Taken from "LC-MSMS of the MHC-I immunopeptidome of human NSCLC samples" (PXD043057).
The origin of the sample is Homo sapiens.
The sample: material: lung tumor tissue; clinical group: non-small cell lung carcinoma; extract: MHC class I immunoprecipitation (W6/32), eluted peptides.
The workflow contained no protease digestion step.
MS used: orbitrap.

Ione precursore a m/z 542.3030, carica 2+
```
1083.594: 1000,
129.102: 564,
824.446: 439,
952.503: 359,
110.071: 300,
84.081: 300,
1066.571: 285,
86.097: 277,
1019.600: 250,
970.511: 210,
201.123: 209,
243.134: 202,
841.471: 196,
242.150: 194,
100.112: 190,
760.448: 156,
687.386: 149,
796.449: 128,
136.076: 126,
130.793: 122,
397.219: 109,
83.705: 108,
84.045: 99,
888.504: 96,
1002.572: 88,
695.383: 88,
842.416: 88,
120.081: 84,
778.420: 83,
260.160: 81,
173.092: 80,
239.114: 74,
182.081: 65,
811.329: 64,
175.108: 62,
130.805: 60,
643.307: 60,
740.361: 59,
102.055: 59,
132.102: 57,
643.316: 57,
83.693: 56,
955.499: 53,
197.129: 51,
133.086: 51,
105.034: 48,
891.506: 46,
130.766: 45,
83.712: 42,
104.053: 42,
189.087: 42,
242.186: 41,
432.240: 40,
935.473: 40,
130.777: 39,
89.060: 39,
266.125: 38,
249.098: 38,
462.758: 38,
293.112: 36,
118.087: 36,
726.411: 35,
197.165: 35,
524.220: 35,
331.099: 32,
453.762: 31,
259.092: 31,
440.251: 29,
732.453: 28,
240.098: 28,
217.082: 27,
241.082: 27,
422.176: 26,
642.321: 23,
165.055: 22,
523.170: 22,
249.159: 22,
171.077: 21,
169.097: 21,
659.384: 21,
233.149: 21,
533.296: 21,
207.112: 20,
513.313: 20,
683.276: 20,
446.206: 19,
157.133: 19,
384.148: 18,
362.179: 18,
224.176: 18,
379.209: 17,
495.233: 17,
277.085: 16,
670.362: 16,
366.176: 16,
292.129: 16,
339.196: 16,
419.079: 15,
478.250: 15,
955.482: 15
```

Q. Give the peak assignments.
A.
m/z 132.102: y1 +L
m/z 260.160: y2 +Q
m/z 397.219: y3 +H
m/z 695.383: y6 +GQI
m/z 842.416: y7 +M(ox)
m/z 955.499: y8 +L
m/z 478.250: y8 2+
m/z 242.186: b2 +KL
m/z 687.386: b6
m/z 824.446: b7 +H
m/z 952.503: b8 +Q
m/z 242.150: y2-H2O
m/z 243.134: y2-NH3
m/z 379.209: y3-H2O
m/z 778.420: y7-CH4SO
m/z 891.506: y8-CH4SO
m/z 224.176: b2-H2O
m/z 670.362: b6-NH3
m/z 760.448: b7-CH4SO
m/z 888.504: b8-CH4SO
m/z 935.473: b8-NH3
m/z 796.449: a7
m/z 533.296: prec-H2O 2+
m/z 1083.594: prec
m/z 446.206: internal LM(ox)GQ
m/z 84.045: imm. Q-NH3
m/z 84.081: imm. K-NH3
m/z 86.097: imm. L/I
m/z 104.053: imm. M
m/z 110.071: imm. H

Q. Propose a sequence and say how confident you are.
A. KLM(ox)GQIHQL (confidence 0.99)

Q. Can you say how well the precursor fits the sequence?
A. Against the calculated m/z of 542.3026, the error is +0.7 ppm.